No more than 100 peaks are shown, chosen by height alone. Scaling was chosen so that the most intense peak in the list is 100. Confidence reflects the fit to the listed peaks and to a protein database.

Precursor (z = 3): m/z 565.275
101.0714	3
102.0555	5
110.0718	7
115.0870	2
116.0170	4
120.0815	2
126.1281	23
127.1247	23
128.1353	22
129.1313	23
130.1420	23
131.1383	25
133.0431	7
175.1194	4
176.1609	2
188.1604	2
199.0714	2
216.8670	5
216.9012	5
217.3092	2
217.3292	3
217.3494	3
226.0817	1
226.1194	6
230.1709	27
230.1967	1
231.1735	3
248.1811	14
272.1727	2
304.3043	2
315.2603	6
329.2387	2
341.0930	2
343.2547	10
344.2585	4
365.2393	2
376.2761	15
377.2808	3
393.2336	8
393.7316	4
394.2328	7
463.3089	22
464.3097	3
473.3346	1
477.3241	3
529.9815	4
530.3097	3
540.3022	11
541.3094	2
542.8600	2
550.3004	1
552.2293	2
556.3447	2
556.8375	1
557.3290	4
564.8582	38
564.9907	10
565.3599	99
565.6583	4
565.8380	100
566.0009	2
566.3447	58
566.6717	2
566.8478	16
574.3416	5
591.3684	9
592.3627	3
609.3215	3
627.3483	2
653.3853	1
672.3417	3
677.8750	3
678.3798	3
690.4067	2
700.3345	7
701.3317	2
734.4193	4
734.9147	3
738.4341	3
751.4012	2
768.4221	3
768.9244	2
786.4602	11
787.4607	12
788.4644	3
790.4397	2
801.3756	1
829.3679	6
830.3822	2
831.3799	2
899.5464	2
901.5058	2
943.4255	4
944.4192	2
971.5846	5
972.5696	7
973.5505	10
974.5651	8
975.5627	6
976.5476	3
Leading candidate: [+229.1629]-YFC[+57.0215]ENC[+57.0215]QSK[+229.1629]
Confidence: 99%
PTMs: a TMT 6/10/11-plex tag on the N-terminus, carbamidomethylation on C3, carbamidomethylation on C6 and a TMT 6/10/11-plex tag on K9
Molecular formula: C67[13C]8H114N16[15N]2O22S2
Intensity explained: 34%
Cleavages seen: 8 of 8
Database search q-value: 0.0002
Neutral mass: 1692.803 Da
Ion assignments:
mz,ion
376.2761,y1
463.3089,y2
591.3684,y3
751.4012,y4
393.2336,b1
540.3022,b2
700.3345,b3
829.3679,b4
943.4255,b5
574.3416,y3-NH3
365.2393,a1
672.3417,a3
101.0714,imm(Q)
102.0555,imm(E)
120.0815,imm(F)
133.0431,imm(C(cam))
230.1709,tag ion
126.1281,reporter
127.1247,reporter
128.1353,reporter
129.1313,reporter
130.1420,reporter
131.1383,reporter
231.1735,tag ion iso1
377.2808,y1 iso1
464.3097,y2 iso1
541.3094,b2 iso1
701.3317,b3 iso1

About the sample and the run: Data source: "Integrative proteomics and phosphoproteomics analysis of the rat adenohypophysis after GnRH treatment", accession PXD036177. Material from Rattus norvegicus was analysed. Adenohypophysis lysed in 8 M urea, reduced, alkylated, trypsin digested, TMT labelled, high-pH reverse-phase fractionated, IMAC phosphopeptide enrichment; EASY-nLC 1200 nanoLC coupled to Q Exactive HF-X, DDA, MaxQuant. Experimental condition: material: adenohypophysis; multiplexed conditions: negative control and GnRH (gonadorelin) treated. Enzyme: trypsin. Fragment ions were generated by HCD.